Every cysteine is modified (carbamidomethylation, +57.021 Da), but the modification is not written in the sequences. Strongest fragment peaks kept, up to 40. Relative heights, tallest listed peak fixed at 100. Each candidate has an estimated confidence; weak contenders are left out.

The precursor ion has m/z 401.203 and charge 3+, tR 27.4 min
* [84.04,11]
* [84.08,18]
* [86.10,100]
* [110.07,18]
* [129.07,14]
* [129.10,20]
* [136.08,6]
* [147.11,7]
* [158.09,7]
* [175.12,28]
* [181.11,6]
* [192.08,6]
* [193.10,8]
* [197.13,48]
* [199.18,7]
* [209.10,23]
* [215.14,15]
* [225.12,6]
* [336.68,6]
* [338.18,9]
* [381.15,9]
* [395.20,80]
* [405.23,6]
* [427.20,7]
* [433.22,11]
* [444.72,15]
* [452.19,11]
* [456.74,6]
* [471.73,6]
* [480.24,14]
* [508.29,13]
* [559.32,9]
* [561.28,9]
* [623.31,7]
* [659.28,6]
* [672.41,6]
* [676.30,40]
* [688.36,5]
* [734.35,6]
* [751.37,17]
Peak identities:
mz,ion
175.12,y1
338.18,y2
395.20,y3
508.29,y4
623.31,y5
751.37,y6
444.72,y7²⁺
480.24,y8²⁺
158.09,y1-NH3
734.35,y6-NH3
471.73,y8-NH3²⁺
225.12,b2-H2O
433.22,b4-H2O
561.28,b5-H2O
676.30,b6-H2O
215.14,a2
181.11,internal-AH-CO
209.10,internal-AH
381.15,internal-HQD
452.19,internal-AHQD
84.04,immonium E-H2O
86.10,immonium L/I
110.07,immonium H
136.08,immonium Y
Top hit: EIAHQDIGYR
Certainty: 99%
Monoisotopic mass: 1200.5887 Da | Matched intensity: 72% | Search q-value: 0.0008 | Observed mass: 1200.587 Da

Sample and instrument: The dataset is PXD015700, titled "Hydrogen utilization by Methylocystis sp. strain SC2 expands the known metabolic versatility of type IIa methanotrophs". Taxon: Methylocystis hydrogenophila. Recorded for this sample: strain: SC2; material: cells. Digested with trypsin. The mass spectrometer used for acquisition was Q Exactive.